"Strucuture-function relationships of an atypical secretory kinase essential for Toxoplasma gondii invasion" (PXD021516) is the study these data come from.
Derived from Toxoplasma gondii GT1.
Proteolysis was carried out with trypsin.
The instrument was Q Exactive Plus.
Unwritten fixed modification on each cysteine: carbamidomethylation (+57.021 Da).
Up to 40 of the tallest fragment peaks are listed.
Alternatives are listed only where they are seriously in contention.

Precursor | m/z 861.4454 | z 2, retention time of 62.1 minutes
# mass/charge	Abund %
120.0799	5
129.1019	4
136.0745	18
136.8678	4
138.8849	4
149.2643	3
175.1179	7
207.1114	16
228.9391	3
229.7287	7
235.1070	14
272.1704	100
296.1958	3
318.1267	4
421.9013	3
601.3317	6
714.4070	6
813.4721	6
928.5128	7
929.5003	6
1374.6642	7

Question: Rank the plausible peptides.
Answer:
#1 AYIDSMLDVLLTDPR: 99%

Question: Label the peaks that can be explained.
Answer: 272.1704 (y(2)), 136.0745 (immonium Y), 207.1114 (a(2)), 235.1070 (b(2)), 175.1179 (y(1)), 928.5128 (y(8)), 813.4721 (y(7)), 601.3317 (y(5)), 714.4070 (y(6))

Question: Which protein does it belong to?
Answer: Glutamate/leucine/phenylalanine/valine dehydrogenase family protein (TGGT1_249390, S7W941), residues 756 to 770.